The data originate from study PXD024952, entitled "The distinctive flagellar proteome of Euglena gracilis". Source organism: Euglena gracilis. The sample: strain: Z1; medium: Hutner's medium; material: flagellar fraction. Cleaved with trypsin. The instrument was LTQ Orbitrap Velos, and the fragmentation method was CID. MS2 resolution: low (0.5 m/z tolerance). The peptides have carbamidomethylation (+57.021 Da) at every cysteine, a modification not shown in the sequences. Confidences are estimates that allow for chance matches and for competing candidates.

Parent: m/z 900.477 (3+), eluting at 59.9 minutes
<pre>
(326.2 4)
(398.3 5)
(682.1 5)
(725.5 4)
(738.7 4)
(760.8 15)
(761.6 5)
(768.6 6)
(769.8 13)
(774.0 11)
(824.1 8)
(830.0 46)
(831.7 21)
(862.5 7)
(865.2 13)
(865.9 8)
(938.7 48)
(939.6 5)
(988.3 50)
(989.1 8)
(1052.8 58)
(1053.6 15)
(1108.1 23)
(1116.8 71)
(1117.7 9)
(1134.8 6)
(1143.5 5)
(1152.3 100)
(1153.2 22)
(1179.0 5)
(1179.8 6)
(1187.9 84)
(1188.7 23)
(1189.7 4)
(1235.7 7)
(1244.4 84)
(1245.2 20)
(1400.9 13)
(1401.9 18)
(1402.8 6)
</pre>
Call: VLLAAQEVTLDAIDRNDGCVGTLQK
Posterior probability: 0.99
Could also be: none
Theoretical neutral mass: 2698.3960 Da
Intensity explained: 68%
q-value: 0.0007
Observed mass: 2698.409 Da
Matched peaks: y12 2+ = 682.1, y14 2+ +AI = 774.0, y15 2+ +D = 831.7, y18 2+ +VTL = 988.3, y19 2+ +E = 1052.8, y20 2+ +Q = 1116.8, y21 2+ +A = 1152.3, y22 2+ +A = 1187.9, y23 2+ +L = 1244.4, y23 3+ = 830.0, b8 = 824.1, y17 2+ or b18-H2O 2+ = 938.7